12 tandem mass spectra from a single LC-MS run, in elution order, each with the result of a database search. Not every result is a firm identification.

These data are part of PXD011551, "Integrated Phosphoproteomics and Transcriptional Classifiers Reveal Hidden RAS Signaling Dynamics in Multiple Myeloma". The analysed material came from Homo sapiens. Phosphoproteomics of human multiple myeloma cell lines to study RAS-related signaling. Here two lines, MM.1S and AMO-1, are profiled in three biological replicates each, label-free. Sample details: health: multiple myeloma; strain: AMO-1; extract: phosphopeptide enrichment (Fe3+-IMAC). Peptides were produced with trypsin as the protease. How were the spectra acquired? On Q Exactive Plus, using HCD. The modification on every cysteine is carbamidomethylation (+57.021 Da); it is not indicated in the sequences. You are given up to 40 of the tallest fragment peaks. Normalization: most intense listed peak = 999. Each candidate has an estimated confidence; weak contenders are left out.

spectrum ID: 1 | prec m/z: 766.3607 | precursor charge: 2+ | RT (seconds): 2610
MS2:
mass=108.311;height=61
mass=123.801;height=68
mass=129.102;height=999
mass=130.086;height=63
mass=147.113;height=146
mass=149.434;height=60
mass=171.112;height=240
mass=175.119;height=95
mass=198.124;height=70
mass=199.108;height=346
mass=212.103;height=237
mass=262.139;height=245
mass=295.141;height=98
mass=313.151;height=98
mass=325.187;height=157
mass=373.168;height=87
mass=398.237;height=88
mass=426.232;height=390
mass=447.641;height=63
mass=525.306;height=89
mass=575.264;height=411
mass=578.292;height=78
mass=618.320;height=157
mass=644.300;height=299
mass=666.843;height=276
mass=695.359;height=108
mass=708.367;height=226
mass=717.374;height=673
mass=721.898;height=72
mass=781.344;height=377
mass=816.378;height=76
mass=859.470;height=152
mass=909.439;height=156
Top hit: TPNLVKHS[Phospho]PSEDK
Match probability: 0.99
Matched peaks: 147.113: y1, 262.139: y2, 575.264: y5, 199.108: b2, 313.151: b3, 426.232: b4, 525.306: b5, 129.102: y1-18, 130.086: y1-17, 373.168: y3-18, 644.300: y6-98, 781.344: y7-98, 909.439: y8-98, 618.320: y11-98^2+, 666.843: y12-98^2+, 295.141: b3-18, 859.470: b8-98, 171.112: a2, 398.237: a4, 717.374: precursor-98^2+, 212.103: PN internal, 325.187: PNL internal

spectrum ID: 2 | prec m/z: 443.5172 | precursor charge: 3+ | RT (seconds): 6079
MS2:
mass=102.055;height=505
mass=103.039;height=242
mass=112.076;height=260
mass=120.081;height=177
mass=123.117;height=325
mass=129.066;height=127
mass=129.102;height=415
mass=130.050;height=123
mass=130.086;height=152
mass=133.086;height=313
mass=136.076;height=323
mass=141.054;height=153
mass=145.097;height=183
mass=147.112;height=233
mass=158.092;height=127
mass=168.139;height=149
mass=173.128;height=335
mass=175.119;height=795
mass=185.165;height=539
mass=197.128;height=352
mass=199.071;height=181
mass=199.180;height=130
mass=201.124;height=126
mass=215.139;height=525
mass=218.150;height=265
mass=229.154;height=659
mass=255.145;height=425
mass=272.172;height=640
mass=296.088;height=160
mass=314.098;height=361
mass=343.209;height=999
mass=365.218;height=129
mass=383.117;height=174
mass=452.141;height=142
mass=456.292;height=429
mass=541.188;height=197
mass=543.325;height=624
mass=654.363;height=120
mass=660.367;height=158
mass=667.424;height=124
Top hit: SS[Phospho]SEDAESLAPR
Match probability: 0.35
Alternative assignments: SSS[Phospho]EDAESLAPR (0.30); S[Phospho]SSEDAESLAPR (0.25)
Matched peaks for the first candidate: 175.119: y1, 272.172: y2, 343.209: y3, 456.292: y4, 543.325: y5, 158.092: y1-17, 255.145: y2-17, 654.363: y6-18, 102.055: imm E

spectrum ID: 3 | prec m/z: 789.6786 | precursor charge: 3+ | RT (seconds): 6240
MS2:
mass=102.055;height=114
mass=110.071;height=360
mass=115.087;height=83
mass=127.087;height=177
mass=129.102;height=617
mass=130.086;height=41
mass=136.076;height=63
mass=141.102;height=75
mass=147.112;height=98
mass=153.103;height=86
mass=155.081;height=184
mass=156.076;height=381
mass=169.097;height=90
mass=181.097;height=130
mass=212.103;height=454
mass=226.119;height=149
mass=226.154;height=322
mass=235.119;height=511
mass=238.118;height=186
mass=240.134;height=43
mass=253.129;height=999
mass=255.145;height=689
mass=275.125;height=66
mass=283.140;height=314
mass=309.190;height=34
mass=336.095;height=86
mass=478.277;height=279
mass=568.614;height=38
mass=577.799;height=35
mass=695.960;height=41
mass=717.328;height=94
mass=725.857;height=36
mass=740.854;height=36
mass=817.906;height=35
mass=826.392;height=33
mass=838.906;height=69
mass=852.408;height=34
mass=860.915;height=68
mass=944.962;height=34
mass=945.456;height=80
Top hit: GPGAPAS[Phospho]PSASHPQGLDTT[Phospho]PKPH
Match probability: 0.35
Alternative assignments: GPGAPAS[Phospho]PSASHPQGLDT[Phospho]TPKPH (0.10); GPGAPASPSAS[Phospho]HPQGLDTT[Phospho]PKPH (0.10); GPGAPASPS[Phospho]ASHPQGLDTT[Phospho]PKPH (0.10); something else (0.35)
Matched peaks for the first candidate: 156.076: y1, 253.129: y2, 478.277: y4, 155.081: b2, 212.103: b3, 283.140: b4, 235.119: y2-18, 127.087: a2, 255.145: a4, 141.102: AP-28 internal, 169.097: AP internal, 226.119: PQ internal, 226.154: PK internal, 240.134: APA internal, 336.095: PAS[Phospho] internal, 110.071: imm H

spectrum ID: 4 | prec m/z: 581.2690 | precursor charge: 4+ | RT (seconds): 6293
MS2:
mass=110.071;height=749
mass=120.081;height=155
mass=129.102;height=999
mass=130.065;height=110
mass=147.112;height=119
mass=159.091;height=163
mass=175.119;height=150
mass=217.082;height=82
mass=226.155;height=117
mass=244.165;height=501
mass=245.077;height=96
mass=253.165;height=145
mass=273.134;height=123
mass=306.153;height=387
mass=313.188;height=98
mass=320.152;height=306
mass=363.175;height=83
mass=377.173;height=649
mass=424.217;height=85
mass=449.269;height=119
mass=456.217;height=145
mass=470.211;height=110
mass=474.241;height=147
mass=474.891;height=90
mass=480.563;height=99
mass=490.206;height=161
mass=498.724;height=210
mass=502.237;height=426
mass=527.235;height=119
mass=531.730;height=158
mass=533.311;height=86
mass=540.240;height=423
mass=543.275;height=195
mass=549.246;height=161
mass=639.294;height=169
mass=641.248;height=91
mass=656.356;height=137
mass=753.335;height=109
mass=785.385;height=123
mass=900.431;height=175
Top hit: RGGSGSHNWGTVKDELTES[Phospho]PK
Match probability: 0.95
Matched peaks: 147.112: y1, 244.165: y2, 641.248: y5, 502.237: b6, 639.294: b7, 320.152: b7^2+, 753.335: b8, 377.173: b8^2+, 470.211: b9^2+, 498.724: b10^2+, 549.246: b11^2+, 480.563: b14^3+, 129.102: y1-18, 226.155: y2-18, 313.188: y3-98, 543.275: y5-98, 656.356: y6-98, 900.431: y8-98, 490.206: b10-17^2+, 540.240: b11-18^2+, 474.241: a6, 217.082: DE-28 internal, 245.077: DE internal, 110.071: imm H, 159.091: imm W

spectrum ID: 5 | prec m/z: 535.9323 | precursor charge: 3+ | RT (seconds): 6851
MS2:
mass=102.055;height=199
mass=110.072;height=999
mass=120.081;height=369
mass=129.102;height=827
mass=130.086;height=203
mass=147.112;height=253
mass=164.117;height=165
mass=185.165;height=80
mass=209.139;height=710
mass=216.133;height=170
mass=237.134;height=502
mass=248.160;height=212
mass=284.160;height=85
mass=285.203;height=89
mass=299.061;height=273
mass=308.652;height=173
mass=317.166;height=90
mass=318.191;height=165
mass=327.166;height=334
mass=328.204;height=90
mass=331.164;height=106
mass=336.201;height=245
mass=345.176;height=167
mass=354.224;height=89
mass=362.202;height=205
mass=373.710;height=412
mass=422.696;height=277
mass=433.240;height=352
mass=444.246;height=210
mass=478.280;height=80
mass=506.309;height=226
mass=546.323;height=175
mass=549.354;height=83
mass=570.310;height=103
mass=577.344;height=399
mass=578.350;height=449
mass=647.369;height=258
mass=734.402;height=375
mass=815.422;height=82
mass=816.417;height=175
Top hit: RKS[Phospho]FCISTLANTK
Match probability: 0.99
Matched peaks: 147.112: y1, 248.160: y2, 362.202: y3, 433.240: y4, 546.323: y5, 647.369: y6, 734.402: y7, 285.203: b2, 129.102: y1-18, 130.086: y1-17, 345.176: y3-17, 354.224: b3-98, 331.164: b5-98^2+, 120.081: imm F

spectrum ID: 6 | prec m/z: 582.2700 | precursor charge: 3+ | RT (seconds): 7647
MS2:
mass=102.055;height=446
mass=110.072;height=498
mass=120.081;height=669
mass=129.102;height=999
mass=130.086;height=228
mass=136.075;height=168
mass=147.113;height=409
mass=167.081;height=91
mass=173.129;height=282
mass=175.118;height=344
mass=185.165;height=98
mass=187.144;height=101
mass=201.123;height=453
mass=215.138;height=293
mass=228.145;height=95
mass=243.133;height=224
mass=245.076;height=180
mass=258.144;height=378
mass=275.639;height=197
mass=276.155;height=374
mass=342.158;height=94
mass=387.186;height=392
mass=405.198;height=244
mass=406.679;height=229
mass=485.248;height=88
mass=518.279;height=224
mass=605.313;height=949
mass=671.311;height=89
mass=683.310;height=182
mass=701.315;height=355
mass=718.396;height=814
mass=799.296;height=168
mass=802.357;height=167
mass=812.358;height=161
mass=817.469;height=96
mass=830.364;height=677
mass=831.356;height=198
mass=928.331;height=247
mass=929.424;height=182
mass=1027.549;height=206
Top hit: ARTSS[Phospho]TDEVLSLEEK
Match probability: 0.35
Alternative assignments: ARTS[Phospho]STDEVLSLEEK (0.35); ART[Phospho]SSTDEVLSLEEK (0.20); ARTSST[Phospho]DEVLSLEEK (0.10)
Matched peaks for the first candidate: 147.113: y1, 276.155: y2, 405.198: y3, 518.279: y4, 605.313: y5, 718.396: y6, 817.469: y7, 228.145: b2, 799.296: b7, 928.331: b8, 129.102: y1-18, 130.086: y1-17, 258.144: y2-18, 387.186: y3-18, 485.248: b5-98, 701.315: b7-98, 830.364: b8-98, 929.424: b9-98, 173.129: LS-28 internal, 201.123: LS internal, 215.138: LE-28 internal, 243.133: LE internal, 245.076: DE internal, 102.055: imm E

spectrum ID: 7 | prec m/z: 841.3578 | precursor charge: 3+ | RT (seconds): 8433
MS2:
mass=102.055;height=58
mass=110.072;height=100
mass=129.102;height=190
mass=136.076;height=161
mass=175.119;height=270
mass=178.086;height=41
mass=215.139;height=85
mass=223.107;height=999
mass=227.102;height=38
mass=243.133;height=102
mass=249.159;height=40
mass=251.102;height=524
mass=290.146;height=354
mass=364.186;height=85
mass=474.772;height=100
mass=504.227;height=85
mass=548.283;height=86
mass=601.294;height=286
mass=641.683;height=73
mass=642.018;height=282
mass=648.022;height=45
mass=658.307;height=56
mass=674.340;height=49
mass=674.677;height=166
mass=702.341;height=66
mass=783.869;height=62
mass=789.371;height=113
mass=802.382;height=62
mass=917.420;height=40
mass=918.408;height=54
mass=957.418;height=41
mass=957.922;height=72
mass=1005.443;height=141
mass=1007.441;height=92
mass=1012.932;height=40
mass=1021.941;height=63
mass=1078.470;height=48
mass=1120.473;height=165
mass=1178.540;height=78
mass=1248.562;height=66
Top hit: SYLEGS[Phospho]SDNQLKDSESTPVDDR
Match probability: 0.55
Alternative assignments: SYLEGSS[Phospho]DNQLKDSESTPVDDR (0.40)
Matched peaks for the first candidate: 175.119: y1, 290.146: y2, 601.294: y5, 702.341: y6, 789.371: y7, 918.408: y8, 1005.443: y9, 1120.473: y10, 1248.562: y11, 802.382: y14^2+, 251.102: b2, 364.186: b3, 223.107: a2, 215.139: LE-28 internal, 243.133: LE internal, 102.055: imm E, 136.076: imm Y

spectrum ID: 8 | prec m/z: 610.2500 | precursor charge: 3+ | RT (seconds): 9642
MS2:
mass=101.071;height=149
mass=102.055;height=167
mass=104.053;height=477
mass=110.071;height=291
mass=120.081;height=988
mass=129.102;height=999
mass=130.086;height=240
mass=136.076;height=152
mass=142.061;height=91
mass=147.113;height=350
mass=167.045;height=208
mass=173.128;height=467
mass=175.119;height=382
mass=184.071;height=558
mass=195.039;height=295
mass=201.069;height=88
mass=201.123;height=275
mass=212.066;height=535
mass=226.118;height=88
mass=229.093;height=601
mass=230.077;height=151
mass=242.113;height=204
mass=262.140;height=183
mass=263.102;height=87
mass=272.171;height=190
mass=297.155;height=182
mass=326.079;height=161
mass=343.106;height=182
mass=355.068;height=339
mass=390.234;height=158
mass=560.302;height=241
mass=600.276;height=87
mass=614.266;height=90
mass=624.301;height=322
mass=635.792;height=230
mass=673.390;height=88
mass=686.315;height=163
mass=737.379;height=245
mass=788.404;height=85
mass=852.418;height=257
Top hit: NNMTAS[Phospho]MFDLSM[Oxidation]KDK
Match probability: 0.99
Matched peaks: 147.113: y1, 262.140: y2, 390.234: y3, 624.301: y5, 737.379: y6, 852.418: y7, 229.093: b2, 129.102: y1-18, 130.086: y1-17, 560.302: y5-64, 673.390: y6-64, 600.276: y10-98^2+, 635.792: y11-98^2+, 686.315: y12-98^2+, 212.066: b2-17, 343.106: b3-17, 173.128: LS-28 internal, 201.123: LS internal, 263.102: FD internal, 104.053: imm M, 120.081: imm F

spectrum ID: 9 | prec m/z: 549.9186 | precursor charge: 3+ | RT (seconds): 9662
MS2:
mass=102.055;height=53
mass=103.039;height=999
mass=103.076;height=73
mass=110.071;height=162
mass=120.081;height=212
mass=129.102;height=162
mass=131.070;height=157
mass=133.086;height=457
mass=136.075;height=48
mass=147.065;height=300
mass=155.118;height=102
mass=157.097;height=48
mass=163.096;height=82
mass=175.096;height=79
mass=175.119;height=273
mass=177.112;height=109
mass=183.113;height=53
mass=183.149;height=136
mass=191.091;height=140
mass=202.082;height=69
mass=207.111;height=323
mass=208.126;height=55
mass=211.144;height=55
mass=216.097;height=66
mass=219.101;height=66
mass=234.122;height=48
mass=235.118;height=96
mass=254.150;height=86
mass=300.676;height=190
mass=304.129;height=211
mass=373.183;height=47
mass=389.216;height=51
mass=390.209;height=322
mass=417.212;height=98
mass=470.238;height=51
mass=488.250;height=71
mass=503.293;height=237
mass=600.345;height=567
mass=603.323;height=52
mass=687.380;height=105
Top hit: SFSLASS[Phospho]SNSPISQR
Match probability: 0.25
Alternative assignments: SFSLASSS[Phospho]NSPISQR (0.25); SFS[Phospho]LASSSNSPISQR (0.15); S[Phospho]FSLASSSNSPISQR (0.15); something else (0.20)
Matched peaks for the first candidate: 175.119: y1, 390.209: y3, 503.293: y4, 600.345: y5, 300.676: y5^2+, 687.380: y6, 373.183: y3-17, 304.129: b3-18, 417.212: b4-18, 488.250: b5-18, 207.111: a2, 183.149: PI-28 internal, 202.082: SN internal, 211.144: PI internal, 216.097: SQ internal, 120.081: imm F

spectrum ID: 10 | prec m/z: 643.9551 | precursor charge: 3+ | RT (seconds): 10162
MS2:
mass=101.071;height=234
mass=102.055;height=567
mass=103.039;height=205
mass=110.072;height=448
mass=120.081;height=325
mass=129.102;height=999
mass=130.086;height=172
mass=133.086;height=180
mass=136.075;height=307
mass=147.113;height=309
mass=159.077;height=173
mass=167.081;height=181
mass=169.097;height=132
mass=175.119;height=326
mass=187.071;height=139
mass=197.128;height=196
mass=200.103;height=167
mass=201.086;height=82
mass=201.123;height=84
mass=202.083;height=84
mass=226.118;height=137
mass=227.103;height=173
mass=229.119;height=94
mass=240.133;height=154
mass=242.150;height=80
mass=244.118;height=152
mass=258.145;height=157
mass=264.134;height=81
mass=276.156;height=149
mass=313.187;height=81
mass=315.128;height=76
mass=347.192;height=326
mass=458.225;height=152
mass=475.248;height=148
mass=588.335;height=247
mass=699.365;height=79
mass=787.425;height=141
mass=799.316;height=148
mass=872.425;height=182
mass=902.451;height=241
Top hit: QYTS[Phospho]PEEIDAQLQAEK
Match probability: 0.80
Alternative assignments: QYT[Phospho]SPEEIDAQLQAEK (0.05); QY[Phospho]TSPEEIDAQLQAEK (0.05)
Matched peaks for the first candidate: 147.113: y1, 276.156: y2, 347.192: y3, 475.248: y4, 588.335: y5, 787.425: y7, 902.451: y8, 129.102: y1-18, 130.086: y1-17, 258.145: y2-18, 458.225: y4-17, 699.365: y6-17, 101.071: a1, 264.134: a2, 313.187: AQL internal, 315.128: DAQ internal, 102.055: imm E, 136.075: imm Y

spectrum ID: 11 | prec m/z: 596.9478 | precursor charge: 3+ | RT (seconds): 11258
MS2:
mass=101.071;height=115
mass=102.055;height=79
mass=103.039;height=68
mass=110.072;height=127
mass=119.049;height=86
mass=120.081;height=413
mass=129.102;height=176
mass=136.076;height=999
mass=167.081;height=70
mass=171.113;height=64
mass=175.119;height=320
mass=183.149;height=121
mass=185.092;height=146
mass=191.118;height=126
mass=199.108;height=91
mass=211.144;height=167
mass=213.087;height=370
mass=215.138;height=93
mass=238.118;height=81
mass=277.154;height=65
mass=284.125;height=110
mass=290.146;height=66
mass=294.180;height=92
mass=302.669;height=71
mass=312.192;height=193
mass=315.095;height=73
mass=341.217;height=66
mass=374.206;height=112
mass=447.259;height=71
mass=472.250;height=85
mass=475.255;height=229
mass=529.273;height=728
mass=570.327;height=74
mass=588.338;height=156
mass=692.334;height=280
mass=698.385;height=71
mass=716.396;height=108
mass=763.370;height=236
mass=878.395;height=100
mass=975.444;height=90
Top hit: TPLYLQPDAYGS[Phospho]LDR
Match probability: 0.99
Matched peaks: 175.119: y1, 290.146: y2, 199.108: b2, 312.192: b3, 475.255: b4, 588.338: b5, 716.396: b6, 472.250: y4-98, 529.273: y5-98, 692.334: y6-98, 763.370: y7-98, 878.395: y8-98, 975.444: y9-98, 294.180: b3-18, 570.327: b5-18, 698.385: b6-18, 171.113: a2, 447.259: a4, 183.149: PL-28 internal, 185.092: PD-28 internal, 211.144: PL internal, 213.087: PD internal, 277.154: LY internal, 284.125: PDA internal, 374.206: PLY internal, 101.071: imm Q, 136.076: imm Y

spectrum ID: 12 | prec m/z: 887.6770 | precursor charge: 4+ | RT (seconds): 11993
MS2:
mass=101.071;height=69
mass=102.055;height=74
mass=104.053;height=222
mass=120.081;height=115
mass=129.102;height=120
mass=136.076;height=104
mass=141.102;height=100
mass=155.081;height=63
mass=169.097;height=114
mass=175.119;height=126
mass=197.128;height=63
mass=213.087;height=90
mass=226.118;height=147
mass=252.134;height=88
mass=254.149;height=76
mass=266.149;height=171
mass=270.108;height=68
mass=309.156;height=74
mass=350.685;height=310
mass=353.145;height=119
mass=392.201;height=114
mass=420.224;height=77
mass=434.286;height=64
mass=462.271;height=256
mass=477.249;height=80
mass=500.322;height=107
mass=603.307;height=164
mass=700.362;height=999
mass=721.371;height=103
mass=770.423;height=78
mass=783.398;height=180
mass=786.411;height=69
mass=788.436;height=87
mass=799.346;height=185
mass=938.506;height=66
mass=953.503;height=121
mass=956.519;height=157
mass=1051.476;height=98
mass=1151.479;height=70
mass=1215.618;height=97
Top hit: GAMPPAPVPAGTPAPPGPATM[Oxidation]MPDGTLGLT[Phospho]PPTTER
Match probability: 0.30
Alternative assignments: GAMPPAPVPAGTPAPPGPATMM[Oxidation]PDGTLGLT[Phospho]PPTTER (0.30); something else (0.40)
Matched peaks for the first candidate: 175.119: y1, 603.307: y5, 700.362: y6, 350.685: y6^2+, 1051.476: y9, 721.371: b8, 1215.618: b14, 783.398: y7-98, 392.201: y7-98^2+, 953.503: y9-98, 101.071: a2, 141.102: PA-28 internal, 155.081: PG internal, 169.097: PA internal, 197.128: PV internal, 213.087: PD internal, 226.118: PAG internal, 252.134: PPG internal, 266.149: PPA internal, 270.108: PDG internal, 420.224: PAPPG internal, 462.271: PPAPV internal, 102.055: imm E, 104.053: imm M